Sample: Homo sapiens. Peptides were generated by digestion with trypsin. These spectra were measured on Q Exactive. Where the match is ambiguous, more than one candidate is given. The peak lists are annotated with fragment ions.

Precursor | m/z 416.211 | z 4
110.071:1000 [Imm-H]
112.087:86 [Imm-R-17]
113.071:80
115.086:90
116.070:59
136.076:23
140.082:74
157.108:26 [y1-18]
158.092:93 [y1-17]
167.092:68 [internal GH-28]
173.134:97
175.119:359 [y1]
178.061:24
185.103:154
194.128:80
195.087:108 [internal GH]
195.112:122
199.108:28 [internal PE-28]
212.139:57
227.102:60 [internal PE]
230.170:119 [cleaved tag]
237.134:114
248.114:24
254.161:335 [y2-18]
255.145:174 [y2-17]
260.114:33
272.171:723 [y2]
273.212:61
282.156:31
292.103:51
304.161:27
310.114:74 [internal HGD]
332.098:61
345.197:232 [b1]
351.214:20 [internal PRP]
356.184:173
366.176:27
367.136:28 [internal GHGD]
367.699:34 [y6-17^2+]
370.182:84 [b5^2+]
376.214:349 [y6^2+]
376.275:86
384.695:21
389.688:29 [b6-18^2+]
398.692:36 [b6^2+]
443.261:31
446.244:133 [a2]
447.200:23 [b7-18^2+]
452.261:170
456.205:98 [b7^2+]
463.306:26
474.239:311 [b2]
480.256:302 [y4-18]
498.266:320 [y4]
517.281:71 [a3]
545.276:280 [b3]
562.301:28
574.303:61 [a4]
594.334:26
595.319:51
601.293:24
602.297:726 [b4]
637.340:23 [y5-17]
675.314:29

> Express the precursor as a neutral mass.
1660.815 Da, calculated as (m/z − 1.00728) × 4.

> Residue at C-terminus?
Arginine [R].

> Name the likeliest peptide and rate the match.
(+229.16)-DEAGHGDPRPEPR, very strong, 99%

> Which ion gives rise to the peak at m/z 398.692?
m/z 398.692 is due to b6^2+, that is, the first 6 residues (DEAGHG), charge 2+.

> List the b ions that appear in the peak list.
b1, b2, b3, b4, b5, b6 and b7.